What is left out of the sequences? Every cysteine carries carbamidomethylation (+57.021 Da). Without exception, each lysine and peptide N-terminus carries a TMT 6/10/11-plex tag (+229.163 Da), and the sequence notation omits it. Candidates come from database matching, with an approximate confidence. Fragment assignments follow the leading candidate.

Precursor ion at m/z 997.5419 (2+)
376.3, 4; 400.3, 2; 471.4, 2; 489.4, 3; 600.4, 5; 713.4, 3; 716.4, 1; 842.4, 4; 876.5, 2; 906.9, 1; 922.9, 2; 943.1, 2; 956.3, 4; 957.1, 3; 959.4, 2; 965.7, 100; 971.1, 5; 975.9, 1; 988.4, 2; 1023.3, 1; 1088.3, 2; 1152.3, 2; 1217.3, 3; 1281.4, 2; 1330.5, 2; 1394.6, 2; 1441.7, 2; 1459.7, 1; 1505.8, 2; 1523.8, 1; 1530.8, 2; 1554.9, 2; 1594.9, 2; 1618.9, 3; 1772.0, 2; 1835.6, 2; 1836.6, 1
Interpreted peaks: 376.3 = y1 +K, 489.4 = y2 +L, 716.4 = y4 +NI, 876.5 = y5 +C, 1394.6 = y9, 400.3 = b2 +AV, 600.4 = b4 +AE, 713.4 = b5 +I, 842.4 = b6 +E, 1618.9 = b12
Interpretation: AVAEIEEM(+15.99)CNILK
Confidence: near certain, 99%
Formula: C80[13C]8H150N18[15N]2O27S2
Calculated monoisotopic mass: 1993.0630 Da
Share of listed intensity explained: 16%
Bonds covered: 8 of 12
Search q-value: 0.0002
Protein: Glycine amidinotransferase, mitochondrial (GATM, P50440)
Residues: 123-135
Organism: Homo sapiens
Order not shown by the fragments: A1-V2, A3-E4, E7-M8, N10-I11

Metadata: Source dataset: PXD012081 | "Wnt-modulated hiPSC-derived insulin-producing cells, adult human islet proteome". Species of origin: Homo sapiens. Conditions of this sample: run type: fraction series; material: hiPSC-derived pancreatic endocrine cells and adult pancreatic islets (mixed in TMT pool); extract: basic pH reversed-phase peptide fraction. For digestion, trypsin was used. Fragmentation by CID; spectra measured on Orbitrap Fusion. Fragment m/z values are accurate only to about 0.5.